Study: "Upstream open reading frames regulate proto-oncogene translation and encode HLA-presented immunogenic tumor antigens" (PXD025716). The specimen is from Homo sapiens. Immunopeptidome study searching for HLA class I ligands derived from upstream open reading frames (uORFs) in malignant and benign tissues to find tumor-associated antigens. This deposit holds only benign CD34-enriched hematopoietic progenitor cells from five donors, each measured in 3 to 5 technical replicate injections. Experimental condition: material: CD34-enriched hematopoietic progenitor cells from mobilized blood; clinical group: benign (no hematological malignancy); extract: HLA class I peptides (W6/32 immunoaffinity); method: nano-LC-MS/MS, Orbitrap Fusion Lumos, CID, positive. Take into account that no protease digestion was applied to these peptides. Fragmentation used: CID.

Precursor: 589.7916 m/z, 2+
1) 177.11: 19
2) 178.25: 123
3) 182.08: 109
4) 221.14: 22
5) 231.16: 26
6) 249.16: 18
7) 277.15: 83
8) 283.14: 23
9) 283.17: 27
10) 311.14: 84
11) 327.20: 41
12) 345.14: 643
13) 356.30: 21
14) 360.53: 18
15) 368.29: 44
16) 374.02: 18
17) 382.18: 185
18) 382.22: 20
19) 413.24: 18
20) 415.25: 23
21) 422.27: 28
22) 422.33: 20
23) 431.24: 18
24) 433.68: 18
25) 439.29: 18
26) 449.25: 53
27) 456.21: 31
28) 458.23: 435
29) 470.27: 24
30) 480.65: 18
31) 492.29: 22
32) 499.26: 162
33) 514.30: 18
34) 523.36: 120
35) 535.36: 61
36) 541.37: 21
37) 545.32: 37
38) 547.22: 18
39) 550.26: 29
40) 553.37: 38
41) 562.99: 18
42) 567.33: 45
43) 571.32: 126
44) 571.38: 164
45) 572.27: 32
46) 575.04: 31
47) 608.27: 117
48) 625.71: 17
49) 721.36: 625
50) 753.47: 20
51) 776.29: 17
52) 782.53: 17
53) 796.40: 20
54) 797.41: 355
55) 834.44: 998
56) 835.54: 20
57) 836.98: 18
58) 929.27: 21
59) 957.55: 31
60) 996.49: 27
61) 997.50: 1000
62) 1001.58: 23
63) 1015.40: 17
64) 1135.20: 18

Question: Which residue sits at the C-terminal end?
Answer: Y = tyrosine.

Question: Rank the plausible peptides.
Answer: FYAPELLYY
Est. probability: 99%

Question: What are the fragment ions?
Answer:
b(8)	997.50
b(7)	834.44
y(2)	345.14
b(6)	721.36
y(3)	458.23
y(6)	797.41
b(3)	382.18
y(4)	571.32
b(5)	608.27
y(1)	182.08
b(2)	311.14
int. LY	277.15
a(2)	283.14
int. LY-CO	249.16

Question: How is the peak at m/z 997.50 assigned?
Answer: For m/z 997.50, the assignment is b(8): the first 8 residues (FYAPELLY), charge 1+.

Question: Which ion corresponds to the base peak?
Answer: The identity of the m/z 997.50 peak is b(8): the first 8 residues (FYAPELLY), charge 1+.

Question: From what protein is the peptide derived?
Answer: Albumin (ALB, P02769, Bos taurus), residues 172 to 180.